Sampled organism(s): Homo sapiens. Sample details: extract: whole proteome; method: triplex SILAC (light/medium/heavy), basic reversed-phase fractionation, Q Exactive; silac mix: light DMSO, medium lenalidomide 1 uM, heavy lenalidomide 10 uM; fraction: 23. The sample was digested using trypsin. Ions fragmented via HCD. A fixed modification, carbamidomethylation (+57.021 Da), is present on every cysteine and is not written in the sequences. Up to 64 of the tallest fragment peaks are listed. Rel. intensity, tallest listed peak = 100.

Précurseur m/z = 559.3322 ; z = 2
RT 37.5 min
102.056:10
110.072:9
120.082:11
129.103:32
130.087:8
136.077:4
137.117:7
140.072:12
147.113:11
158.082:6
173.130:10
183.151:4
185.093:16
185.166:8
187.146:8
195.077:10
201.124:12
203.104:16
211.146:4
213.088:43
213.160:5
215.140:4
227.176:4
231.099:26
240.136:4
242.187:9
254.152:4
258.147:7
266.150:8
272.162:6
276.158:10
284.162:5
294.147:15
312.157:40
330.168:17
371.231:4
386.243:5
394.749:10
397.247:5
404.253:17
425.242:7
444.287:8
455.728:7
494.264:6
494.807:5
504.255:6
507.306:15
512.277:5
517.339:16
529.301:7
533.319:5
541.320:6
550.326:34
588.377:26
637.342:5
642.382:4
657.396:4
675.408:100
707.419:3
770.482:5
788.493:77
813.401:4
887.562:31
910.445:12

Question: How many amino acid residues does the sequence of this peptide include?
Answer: A total of 10 residues.

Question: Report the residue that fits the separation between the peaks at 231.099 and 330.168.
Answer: The observed gap, 99.069, agrees with the residue mass of valine (V), 99.068.

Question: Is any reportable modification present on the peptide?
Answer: No modifications to list.

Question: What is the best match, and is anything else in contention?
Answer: ETVLSALKEK
How sure: 0.99
Other contenders: none

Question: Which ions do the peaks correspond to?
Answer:
102.056,a_1
129.103,y_1-H2O
130.087,y_1-NH3
147.113,y_1
173.130,internal TV-CO
185.166,internal VL-CO
201.124,internal TV
203.104,a_2
213.088,b_2-H2O
213.160,internal VL
231.099,b_2
242.187,internal LK
254.152,internal LSA-H2O
258.147,y_2-H2O
272.162,internal LSA
276.158,y_2
312.157,b_3-H2O
330.168,b_3
371.231,internal LKE
386.243,y_3-H2O
394.749,y_7^2
404.253,y_3
425.242,b_4-H2O
444.287,y_8^2
494.807,y_9^2
512.277,b_5-H2O
517.339,y_4
550.326,precursor-H2O^2
588.377,y_5
657.396,y_6-H2O
675.408,y_6
770.482,y_7-H2O
788.493,y_7
887.562,y_8